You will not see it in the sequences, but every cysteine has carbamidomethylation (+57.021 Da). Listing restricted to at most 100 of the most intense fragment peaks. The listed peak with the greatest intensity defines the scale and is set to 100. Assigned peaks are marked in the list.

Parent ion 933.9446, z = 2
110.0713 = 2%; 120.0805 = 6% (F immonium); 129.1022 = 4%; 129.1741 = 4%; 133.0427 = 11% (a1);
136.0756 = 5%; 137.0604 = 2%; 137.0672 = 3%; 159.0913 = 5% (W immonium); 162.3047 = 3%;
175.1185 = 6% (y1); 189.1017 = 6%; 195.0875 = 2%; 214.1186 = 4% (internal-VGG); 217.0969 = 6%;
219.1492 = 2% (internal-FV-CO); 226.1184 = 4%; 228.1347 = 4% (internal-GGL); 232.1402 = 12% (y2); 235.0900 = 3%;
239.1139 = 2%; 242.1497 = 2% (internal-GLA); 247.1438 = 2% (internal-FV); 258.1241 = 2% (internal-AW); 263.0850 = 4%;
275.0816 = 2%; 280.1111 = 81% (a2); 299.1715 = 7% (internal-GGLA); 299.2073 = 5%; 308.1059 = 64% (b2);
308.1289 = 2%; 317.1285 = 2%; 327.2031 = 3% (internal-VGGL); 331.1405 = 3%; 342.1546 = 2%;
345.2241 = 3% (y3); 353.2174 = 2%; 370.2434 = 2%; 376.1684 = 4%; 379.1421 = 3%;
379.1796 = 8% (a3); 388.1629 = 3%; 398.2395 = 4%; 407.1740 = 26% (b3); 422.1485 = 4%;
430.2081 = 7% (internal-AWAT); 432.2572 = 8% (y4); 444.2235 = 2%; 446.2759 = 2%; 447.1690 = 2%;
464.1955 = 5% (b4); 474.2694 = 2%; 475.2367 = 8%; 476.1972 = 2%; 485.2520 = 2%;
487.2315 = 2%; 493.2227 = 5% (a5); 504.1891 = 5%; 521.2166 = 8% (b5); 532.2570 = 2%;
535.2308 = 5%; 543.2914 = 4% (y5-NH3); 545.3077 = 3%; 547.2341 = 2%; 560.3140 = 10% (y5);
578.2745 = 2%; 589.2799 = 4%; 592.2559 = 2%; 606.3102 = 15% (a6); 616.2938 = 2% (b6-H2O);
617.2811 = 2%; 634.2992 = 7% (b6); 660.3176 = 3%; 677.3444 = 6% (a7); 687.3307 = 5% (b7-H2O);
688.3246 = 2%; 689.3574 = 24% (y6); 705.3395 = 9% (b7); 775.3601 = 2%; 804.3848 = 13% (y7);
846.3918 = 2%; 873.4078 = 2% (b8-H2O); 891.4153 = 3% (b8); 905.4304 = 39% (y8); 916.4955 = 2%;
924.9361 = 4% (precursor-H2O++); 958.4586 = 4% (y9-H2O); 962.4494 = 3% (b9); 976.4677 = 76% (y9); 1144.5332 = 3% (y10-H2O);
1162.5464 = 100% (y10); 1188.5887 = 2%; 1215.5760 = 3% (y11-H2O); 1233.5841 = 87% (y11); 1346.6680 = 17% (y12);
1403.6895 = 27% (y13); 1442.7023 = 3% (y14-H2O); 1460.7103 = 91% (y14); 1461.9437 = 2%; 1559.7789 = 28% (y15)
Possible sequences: {"CFVGGLAWATDEQSLGR": "very strong, 99%"}
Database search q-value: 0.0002
Stretches of unproven order: C1-F2

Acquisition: Sample details: organism: Brassica napus; material: rapeseed protein isolate; extract: alkaline extraction, acid precipitation, soluble at pH 7.2, ultrafiltration 3 kDa. The peptides result from digestion with trypsin. Instrument = Orbitrap Exploris 480; fragmentation = HCD.